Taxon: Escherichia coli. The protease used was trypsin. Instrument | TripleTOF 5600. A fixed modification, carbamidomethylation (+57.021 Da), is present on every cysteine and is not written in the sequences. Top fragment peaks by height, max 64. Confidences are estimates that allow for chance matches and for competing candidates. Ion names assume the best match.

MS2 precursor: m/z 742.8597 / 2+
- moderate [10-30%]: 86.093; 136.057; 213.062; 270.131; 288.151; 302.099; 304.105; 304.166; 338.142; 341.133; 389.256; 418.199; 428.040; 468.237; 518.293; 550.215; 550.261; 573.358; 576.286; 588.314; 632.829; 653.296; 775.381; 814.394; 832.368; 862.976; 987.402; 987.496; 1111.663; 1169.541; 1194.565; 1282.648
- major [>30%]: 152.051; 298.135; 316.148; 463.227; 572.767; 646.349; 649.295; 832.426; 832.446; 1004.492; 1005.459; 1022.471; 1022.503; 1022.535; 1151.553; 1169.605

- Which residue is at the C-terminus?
  Arginine, symbol R.

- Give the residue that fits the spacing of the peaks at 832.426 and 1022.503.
  The spacing comes out at 190.077. That corresponds to tryptophan (W) with oxidation to kynurenine, residue mass 190.074.

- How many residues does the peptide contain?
  Residues: 12.

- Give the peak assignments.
  304.17 -> y2+, 518.29 -> y4+, 646.35 -> y5+, 775.38 -> y6+, 832.43 -> y7+, 1022.50 -> y8+, 1169.54 -> y9+, 1282.65 -> y10+, 316.15 -> b3+, 463.23 -> b4+, 653.30 -> b5+, 814.39 -> y7-H2O+, 1004.49 -> y8-H2O+, 1005.46 -> y8-NH3+, 1151.55 -> y9-H2O+, 576.29 -> y9-H2O++, 632.83 -> y10-H2O++, 298.14 -> b3-H2O+, 288.15 -> a3+

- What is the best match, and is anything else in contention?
  DSLFW(kyn)GEQTIER - fairly high, 90%

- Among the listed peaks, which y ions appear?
  y2, y4, y5, y6, y7, y8, y9 and y10.

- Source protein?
  Uncharacterized protein YccJ (yccJ, P0AB16), residues 61 to 72.

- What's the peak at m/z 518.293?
  The signal at m/z 518.293 corresponds to y4+, namely the last 4 residues (TIER), charge 1+.